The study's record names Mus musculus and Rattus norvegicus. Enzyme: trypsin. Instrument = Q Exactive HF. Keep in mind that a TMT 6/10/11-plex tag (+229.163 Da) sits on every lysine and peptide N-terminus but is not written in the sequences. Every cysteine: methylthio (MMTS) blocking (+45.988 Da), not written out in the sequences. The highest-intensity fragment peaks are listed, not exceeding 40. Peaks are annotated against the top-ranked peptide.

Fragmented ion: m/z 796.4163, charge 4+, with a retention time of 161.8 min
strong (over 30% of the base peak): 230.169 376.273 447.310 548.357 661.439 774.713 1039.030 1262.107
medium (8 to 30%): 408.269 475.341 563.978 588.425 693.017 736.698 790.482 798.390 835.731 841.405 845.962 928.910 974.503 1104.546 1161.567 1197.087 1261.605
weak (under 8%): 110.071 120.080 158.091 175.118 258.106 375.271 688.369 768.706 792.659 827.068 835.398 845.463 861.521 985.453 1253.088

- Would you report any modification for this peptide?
  None to report.

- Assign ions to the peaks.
  376.273,y1 +K
447.310,y2 +A
548.357,y3 +T
661.439,y4 +L
790.482,y5 +E
861.521,y6 +A
408.269,b3++ +VKE
845.463,b10++
563.978,b10+++
974.503,b12++ +EE
1039.030,b13++ +E
693.017,b13+++
1104.546,b14++ +M
736.698,b14+++
1161.567,b15++ +N
774.713,b15+++
1197.087,b16++ +A
798.390,b16+++
1261.605,b17++ +E
841.405,b17+++
1253.088,b17-NH3++
230.169,cleaved tag
1262.107,b17++ 13C

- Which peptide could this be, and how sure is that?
  VKEMTERLEDEEEMNAELTAK
P(correct): 99%

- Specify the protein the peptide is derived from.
  Myosin-6 (Myh6, Q02566, Mus musculus), residues 921 to 941; the same sequence is also encoded elsewhere (other genes: 5).

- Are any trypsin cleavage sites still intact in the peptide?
  2, on the C-terminal side of K2 and R7.

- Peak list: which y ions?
  y1, y2, y3, y4, y5 and y6.

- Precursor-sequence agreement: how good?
  Referenced to the computed m/z of 796.4187, the error is -3.0 ppm.